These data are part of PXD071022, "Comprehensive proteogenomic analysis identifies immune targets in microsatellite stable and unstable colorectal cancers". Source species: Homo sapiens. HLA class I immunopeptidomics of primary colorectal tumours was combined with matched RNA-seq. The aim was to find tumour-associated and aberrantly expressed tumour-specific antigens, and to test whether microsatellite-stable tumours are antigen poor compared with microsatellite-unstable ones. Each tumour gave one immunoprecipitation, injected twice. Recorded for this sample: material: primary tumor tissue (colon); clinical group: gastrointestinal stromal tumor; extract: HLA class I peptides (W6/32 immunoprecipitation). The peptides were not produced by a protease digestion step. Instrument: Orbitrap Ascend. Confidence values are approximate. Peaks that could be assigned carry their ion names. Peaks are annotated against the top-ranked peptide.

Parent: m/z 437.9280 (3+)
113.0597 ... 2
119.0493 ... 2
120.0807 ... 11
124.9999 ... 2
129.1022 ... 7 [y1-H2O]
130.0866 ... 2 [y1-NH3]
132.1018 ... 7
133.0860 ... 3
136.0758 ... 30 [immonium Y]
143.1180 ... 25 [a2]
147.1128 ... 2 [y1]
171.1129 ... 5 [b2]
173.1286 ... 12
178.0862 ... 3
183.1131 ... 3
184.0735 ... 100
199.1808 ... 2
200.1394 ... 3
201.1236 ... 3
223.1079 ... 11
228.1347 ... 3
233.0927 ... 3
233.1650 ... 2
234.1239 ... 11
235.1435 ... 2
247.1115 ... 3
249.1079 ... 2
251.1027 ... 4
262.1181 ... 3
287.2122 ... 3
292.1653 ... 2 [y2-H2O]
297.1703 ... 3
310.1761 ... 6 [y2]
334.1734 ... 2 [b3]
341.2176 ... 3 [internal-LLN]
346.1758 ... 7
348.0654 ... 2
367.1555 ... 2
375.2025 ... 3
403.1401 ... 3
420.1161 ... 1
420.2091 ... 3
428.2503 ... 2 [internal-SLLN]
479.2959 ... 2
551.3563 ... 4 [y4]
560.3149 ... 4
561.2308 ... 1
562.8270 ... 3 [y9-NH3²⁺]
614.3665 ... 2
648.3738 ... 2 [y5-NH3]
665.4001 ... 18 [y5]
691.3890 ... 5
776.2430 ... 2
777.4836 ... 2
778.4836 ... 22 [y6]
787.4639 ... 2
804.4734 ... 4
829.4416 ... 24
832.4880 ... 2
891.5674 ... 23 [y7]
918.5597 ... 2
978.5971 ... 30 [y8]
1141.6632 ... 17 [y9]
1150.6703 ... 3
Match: AVYSLLNIKYK
Est. probability: 0.99
PTMs: none
Chemical formula: C63H102N14O16
Explained intensity: 43%
Bonds covered: 8 of 10
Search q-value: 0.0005
Taxon: Homo sapiens